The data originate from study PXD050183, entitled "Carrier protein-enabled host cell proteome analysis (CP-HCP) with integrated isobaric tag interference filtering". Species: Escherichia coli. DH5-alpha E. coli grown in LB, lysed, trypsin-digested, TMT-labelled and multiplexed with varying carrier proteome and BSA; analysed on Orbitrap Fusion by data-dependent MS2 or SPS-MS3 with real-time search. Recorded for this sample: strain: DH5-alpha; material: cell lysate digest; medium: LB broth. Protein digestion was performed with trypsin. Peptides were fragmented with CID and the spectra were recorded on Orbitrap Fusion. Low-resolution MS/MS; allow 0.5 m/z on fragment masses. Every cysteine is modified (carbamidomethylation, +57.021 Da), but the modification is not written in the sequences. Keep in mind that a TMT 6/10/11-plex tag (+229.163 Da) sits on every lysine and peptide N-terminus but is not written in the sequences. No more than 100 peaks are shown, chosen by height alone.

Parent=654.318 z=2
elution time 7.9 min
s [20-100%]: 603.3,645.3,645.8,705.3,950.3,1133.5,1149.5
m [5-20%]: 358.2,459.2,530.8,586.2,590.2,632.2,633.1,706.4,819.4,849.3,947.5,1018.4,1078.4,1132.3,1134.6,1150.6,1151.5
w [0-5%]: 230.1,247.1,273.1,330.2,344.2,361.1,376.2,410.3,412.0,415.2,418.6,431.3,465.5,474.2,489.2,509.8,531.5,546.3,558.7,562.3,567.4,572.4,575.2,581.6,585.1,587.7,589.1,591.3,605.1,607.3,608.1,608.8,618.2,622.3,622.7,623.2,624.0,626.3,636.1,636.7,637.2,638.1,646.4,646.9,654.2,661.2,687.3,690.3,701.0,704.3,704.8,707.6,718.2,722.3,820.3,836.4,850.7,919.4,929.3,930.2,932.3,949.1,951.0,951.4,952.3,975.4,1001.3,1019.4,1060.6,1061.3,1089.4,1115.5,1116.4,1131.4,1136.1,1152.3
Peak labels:
y4	489.2
y5 +N	603.3
y6 +D	718.2
y7 +M	849.3
y8 +T	950.3
b1 +Q	358.2
b2 +T	459.2
b3 +M	590.2
b4 +D	705.3
b5 +N	819.4
b6 +Q	947.5
b7 +A	1018.4
b8 +D	1133.5
y3-NH3	344.2
y5-NH3	586.2
y8-H2O	932.3
b8-H2O	1115.5
b8-NH3	1116.4
a1	330.2
parent-H2O²⁺	645.3
b3 13C	591.3
b4 13C	706.4
b5 13C	820.3
b7 13C	1019.4
b8 13C	1134.6
Proposed sequence: QTMDNQADR
Estimated probability: 99%
Mods: only the fixed ones
Chemical formula: C48[13C]4H87N16[15N]O20S
Theoretical neutral mass: 1306.6139 Da
Bonds covered: 8 of 8
Protein: Modulator of FtsH protease HflC (hflC, P0ABC5)
Location: 70-78
Residues whose order the peaks leave open: none